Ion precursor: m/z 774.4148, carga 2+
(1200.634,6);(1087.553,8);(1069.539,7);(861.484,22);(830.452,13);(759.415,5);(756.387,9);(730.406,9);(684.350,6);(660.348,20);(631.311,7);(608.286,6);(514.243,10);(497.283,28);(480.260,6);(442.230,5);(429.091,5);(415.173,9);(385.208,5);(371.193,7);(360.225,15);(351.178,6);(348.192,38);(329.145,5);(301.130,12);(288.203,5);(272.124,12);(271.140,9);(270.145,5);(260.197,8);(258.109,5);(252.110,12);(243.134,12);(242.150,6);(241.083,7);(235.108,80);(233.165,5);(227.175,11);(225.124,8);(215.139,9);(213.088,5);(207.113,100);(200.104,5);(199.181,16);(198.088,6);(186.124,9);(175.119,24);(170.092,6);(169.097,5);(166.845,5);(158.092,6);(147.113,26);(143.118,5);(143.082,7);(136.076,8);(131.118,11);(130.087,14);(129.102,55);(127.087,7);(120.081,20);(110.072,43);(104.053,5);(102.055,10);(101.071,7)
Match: SFILEQAVYHNVK [99%]
Modified residues: none | Monoisotopic mass: 1546.8144 Da | Precursor mass error: +0.4 ppm | Explained intensity: 74% | Observed mass: 1546.815 Da
What each peak is: a2 = 207.113, b2 = 235.108, y1-H2O = 129.102, immonium H = 110.072, b3 = 348.192, y4 = 497.283, y1 = 147.113, immonium F = 120.081, y5 = 660.348, int. IL-CO = 199.181, y3 = 360.225, y1-NH3 = 130.087, y7 = 830.452, int. LE = 243.134, int. YH = 301.130, int. HN = 252.110, int. IL = 227.175, immonium E = 102.055, int. VYHN = 514.243, int. LE-CO = 215.139, int. YHN = 415.173, immonium Y = 136.076, int. LE-H2O = 225.124, y9 = 1087.553, immonium Q = 101.071, y9-H2O = 1069.539, int. LEQ = 371.193, y10 = 1200.634, int. HNV = 351.178, y4-NH3 = 480.260, int. QA = 200.104, int. LEQA = 442.230, int. EQA = 329.145, y6 = 759.415, int. EQ = 258.109

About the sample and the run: The sample analysed here came from Homo sapiens. Sample details: clinical group: histologically normal; time: adult; material: monocytes; extract: basic reversed-phase peptide fractionation; method: basic reversed-phase fractionation, LTQ Orbitrap Velos; fraction: 19. The fragments were produced by HCD.